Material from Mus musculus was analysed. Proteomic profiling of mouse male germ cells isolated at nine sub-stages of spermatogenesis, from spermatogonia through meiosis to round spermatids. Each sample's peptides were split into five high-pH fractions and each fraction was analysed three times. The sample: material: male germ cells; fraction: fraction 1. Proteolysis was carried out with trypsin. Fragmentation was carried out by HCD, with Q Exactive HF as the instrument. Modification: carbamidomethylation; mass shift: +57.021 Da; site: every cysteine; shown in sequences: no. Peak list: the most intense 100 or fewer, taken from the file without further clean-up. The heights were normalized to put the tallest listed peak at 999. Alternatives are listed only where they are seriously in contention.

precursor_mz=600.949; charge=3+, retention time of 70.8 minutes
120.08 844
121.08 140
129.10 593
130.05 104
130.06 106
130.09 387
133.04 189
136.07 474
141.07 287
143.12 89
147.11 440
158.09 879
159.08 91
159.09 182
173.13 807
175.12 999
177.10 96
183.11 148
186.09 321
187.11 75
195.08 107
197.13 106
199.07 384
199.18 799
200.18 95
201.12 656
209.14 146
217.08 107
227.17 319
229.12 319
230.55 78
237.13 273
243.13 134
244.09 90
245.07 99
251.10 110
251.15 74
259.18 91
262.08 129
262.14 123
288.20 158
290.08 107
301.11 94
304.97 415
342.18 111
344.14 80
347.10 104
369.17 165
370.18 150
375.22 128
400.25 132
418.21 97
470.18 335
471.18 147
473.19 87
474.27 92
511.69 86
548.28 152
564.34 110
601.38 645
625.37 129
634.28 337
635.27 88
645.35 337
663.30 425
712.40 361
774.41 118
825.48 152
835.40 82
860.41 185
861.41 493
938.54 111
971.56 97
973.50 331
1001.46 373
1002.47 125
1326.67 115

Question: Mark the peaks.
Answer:
y1+	147.11
y2+	262.14
y3+	375.22
y5+	625.37
y6+	712.40
y7+	825.48
y12+	1326.67
b2+	186.09
y1-H2O+	129.10
y1-NH3+	130.09
a2+	158.09
imm(C(cam))	133.04

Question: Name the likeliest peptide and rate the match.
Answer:
#1 NACEGDSELLSHLLDK - 99%

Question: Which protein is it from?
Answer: Krev interaction trapped protein 1 (Krit1, Q6S5J6), residues 295 to 310.

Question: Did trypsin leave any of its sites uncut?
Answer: No, none.

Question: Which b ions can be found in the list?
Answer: b2.

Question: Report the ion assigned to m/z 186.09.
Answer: The peak at m/z 186.09 is the ion b2+, which here means the first 2 residues (NA), charge 1+.